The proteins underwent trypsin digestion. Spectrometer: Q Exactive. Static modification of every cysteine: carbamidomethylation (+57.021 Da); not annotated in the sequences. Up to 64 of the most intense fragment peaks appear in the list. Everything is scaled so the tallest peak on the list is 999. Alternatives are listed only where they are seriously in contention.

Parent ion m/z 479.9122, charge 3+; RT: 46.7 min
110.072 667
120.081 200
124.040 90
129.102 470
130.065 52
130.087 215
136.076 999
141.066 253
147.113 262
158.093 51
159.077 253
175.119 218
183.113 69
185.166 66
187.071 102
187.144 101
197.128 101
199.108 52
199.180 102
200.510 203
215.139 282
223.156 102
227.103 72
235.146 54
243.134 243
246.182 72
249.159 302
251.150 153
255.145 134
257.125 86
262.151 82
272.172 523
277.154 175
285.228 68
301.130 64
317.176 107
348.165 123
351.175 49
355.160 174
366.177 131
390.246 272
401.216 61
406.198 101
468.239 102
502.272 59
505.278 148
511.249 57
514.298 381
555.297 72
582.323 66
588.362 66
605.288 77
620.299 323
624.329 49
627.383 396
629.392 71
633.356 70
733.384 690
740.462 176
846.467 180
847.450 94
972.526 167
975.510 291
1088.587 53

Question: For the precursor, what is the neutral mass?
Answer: The expression (m/z − 1.00728) × 3 evaluates to 1436.715 Da.

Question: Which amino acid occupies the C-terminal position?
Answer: Lysine, symbol K.

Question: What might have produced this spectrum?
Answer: GEYLEILDDSRK
Assignment confidence: 99%

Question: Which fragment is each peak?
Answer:
y1-H2O 129.102
y1-NH3 130.087
imm Y 136.076
y1 147.113
a2 159.077
b2 187.071
y3 390.246
internal EYL 406.198
y4 505.278
y5 620.299
y6 733.384
y7 846.467
y8 975.510
y9 1088.587

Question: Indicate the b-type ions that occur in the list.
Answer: b2.

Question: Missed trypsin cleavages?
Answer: Count: 1. Location: after R11.

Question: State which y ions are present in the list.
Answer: y1, y3, y4, y5, y6, y7, y8 and y9.